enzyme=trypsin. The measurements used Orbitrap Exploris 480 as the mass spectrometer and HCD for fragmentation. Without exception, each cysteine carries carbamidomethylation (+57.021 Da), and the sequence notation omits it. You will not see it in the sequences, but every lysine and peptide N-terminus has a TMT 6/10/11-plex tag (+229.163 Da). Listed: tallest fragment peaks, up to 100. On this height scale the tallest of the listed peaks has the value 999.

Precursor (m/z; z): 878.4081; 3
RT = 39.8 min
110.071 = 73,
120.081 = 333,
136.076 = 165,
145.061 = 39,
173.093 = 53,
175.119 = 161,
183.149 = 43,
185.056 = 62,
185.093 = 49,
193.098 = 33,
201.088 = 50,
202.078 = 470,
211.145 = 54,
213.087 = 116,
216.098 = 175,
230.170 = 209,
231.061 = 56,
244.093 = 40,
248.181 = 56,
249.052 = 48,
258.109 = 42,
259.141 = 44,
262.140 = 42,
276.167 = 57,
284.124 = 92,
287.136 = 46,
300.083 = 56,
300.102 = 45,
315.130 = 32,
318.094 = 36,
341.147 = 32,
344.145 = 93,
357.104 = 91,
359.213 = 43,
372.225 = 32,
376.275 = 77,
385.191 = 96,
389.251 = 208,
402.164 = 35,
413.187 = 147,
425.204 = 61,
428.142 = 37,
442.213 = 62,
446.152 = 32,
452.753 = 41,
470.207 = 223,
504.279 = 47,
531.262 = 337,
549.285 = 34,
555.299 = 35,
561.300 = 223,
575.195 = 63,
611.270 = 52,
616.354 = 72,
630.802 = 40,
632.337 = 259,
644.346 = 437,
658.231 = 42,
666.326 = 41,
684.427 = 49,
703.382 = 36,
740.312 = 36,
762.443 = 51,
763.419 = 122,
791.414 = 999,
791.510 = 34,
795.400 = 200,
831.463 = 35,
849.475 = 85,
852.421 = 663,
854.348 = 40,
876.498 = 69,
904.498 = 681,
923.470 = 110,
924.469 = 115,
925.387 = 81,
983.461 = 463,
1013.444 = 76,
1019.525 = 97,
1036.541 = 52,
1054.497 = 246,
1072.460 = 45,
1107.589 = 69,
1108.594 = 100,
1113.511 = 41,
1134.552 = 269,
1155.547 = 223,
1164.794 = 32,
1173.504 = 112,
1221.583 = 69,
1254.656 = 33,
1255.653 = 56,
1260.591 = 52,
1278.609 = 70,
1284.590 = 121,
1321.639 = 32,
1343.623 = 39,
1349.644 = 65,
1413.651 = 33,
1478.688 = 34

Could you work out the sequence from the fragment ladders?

The precursor ion (m/z 878.4081, charge 3+) has a neutral mass of 2632.202 Da.

Beginning at water plus a proton (19.018), read the y ions from the C-terminus:
y1 175.119: +156.101 = R
y2 276.167: +101.048 = T
y3 389.251: +113.084 = L/I
y4 504.279: +115.028 = D
y5 561.300: +57.021 = G
y6 632.337: +71.037 = A
y7 795.400: +163.063 = Y
y8 852.421: +57.021 = G
y9 983.461: +131.040 = M
y10 1054.497: +71.036 = A
y11 1155.547: +101.050 = T
y12 1284.590: +129.043 = E
How far from the last y ion to MH+? 1348.62 = unidentified residues

Here is the b series, read from the N-terminus and starting from a proton (1.007):
b1 359.213: +358.206 = E with the terminal +229.16
b3 531.262: +172.049 = a gap consistent with D + G
b4 644.346: +113.084 = L/I
b5 791.414: +147.068 = F
b6 904.498: +113.084 = L/I
b7 1019.525: +115.027 = perhaps D
b8 1134.552: +115.027 = D
b9 1221.583: +87.031 = S
b10 1278.609: +57.026 = G
b11 1349.644: +71.035 = A
b12 1478.688: +129.044 = E

Reading, N- to C-terminus: E(172.049 Da)LFL(115.027 Da)DSGAETAMGYAGDLTR (unresolved stretches are given as masses). Any L could be I.

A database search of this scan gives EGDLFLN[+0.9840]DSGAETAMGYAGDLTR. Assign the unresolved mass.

- GD: calculated 172.048, observed 172.049
- N[+0.9840]: calculated 115.027, observed 115.027
The peptide's calculated mass is 2632.217 Da.

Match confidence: confident, 99%
Annotation: 175.119 [y1] | 276.167 [y2] | 389.251 [y3] | 504.279 [y4] | 561.300 [y5] | 632.337 [y6] | 795.400 [y7] | 852.421 [y8] | 983.461 [y9] | 1054.497 [y10] | 1155.547 [y11] | 1284.590 [y12] | 359.213 [b1] | 531.262 [b3] | 644.346 [b4] | 791.414 [b5] | 904.498 [b6] | 1019.525 [b7] | 1134.552 [b8] | 1221.583 [b9] | 1278.609 [b10] | 1349.644 [b11] | 1478.688 [b12] | 259.141 [y2-NH3] | 372.225 [y3-NH3] | 1260.591 [b10-H2O] | 616.354 [a4] | 763.419 [a5] | 876.498 [a6] | 145.061 [int(SG)] | 173.093 [int(TA)] | 201.088 [int(AE)] | 216.098 [int(SGA)] | 231.061 [int(N[+0.9840]D)] | 244.093 [int(AGD)] | 258.109 [int(GAE)] | 300.083 [int(N[+0.9840]DS-H2O)] | 318.094 [int(N[+0.9840]DS)] | 344.145 [int(LN[+0.9840]D)] | 120.081 [immonium F] | 136.076 [immonium Y] | 230.170 [cleaved tag]